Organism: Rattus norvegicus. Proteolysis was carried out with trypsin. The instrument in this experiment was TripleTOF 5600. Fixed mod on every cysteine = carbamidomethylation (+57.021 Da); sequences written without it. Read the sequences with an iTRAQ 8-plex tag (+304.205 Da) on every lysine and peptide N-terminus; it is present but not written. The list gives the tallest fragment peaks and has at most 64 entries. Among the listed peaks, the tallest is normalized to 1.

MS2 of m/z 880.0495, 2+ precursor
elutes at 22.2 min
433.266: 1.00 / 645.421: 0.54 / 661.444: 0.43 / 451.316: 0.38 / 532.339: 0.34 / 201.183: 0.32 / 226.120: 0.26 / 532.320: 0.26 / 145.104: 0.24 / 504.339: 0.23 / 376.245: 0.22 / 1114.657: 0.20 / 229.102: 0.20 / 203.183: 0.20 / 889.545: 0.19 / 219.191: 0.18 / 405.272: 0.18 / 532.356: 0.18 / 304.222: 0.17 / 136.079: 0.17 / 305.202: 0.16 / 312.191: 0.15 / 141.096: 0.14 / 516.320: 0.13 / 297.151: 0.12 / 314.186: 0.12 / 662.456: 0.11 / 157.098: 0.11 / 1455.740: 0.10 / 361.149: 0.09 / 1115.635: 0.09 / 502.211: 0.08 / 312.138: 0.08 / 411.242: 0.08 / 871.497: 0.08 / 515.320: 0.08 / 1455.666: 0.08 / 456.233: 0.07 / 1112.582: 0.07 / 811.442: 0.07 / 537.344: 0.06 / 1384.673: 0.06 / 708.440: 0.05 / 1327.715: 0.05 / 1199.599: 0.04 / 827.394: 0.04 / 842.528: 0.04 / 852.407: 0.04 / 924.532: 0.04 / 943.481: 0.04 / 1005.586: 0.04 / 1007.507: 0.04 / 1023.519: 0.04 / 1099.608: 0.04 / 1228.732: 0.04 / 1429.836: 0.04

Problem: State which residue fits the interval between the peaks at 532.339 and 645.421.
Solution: The observed gap, 113.082, agrees with the residue mass of leucine or isoleucine (L/I), 113.084.

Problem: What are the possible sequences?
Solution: QVLPQPMPIK, probability 99%

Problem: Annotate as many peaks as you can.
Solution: PQ internal 226.120, PM internal 229.102, a1 405.272, b1 433.266, y1 451.316, a2 504.339, b2 532.339, b3 645.421, y3 661.444, y5 889.545, y7 1114.657

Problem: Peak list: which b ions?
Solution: b1, b2 and b3.

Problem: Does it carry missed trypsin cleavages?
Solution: None were missed.

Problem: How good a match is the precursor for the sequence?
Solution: The theoretical value, m/z 880.0416, yields a relative error of +8.9 ppm.

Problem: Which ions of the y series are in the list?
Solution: y1, y3, y5 and y7.